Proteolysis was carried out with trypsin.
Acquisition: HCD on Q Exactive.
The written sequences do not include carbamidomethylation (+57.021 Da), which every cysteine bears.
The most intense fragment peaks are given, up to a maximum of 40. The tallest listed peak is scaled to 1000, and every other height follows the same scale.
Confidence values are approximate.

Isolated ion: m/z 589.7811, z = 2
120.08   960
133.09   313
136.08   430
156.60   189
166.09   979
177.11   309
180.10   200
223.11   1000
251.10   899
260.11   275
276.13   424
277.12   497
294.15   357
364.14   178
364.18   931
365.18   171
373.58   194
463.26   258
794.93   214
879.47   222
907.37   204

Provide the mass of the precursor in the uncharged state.
Take the m/z, subtract 1.00728, multiply what remains by 2, and you get 1177.548 Da.

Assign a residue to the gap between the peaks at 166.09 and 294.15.
The two peaks differ by 128.06; this matches glutamine (Q), residue mass 128.06.

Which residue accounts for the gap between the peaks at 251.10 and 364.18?
The residue matching the gap of 113.08 is leucine or isoleucine (L/I), residue mass 113.08.

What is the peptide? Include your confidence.
SYLVQYMQF
Confidence: 0.99

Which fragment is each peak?
y1+	166.09
y2+	294.15
b2+	251.10
b3+	364.18
b4+	463.26
y2-H2O+	276.13
y2-NH3+	277.12
a2+	223.11
internal-MQ	260.11
F immonium	120.08
Y immonium	136.08

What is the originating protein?
Regulator of nonsense transcripts 1 (UPF1, Q92900), residues 812 to 820.

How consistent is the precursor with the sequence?
The mass error is -0.1 ppm, as the calculated m/z is 589.7812.

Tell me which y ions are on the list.
y1 and y2.